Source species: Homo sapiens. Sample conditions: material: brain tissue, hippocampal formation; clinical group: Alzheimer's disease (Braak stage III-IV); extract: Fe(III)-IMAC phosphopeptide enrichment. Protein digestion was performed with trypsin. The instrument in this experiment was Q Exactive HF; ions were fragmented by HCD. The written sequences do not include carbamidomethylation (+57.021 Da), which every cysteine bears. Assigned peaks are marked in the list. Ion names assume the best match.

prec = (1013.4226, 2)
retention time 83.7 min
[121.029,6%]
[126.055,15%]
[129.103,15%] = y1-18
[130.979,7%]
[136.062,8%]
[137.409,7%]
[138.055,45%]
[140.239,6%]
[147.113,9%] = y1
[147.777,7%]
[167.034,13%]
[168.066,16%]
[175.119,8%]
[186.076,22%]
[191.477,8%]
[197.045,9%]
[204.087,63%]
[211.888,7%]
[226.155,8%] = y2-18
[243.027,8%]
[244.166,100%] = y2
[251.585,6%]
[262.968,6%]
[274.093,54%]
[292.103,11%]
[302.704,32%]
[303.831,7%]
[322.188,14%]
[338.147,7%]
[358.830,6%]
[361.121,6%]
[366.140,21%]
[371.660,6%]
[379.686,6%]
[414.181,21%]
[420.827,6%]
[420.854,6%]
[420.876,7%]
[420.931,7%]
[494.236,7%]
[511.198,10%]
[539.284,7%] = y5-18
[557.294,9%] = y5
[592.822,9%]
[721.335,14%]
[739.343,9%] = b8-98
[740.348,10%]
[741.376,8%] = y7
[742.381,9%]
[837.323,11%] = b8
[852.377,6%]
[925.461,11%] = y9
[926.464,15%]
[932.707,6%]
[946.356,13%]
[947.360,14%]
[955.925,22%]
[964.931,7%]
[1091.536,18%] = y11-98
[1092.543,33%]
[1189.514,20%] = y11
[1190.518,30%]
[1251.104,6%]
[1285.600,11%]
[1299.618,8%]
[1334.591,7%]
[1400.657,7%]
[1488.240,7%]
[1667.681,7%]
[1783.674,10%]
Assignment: MGPSSS(ph)PIPS(ph)PSPSPTDPK 65%; MGPSS(ph)SPIPS(ph)PSPSPTDPK 15%; MGPS(ph)SSPIPS(ph)PSPSPTDPK 5%
From protein: Protein kinase C gamma type (PRKCG, P05129) | Residues: 317-335 | Neutral mass: 2024.831 Da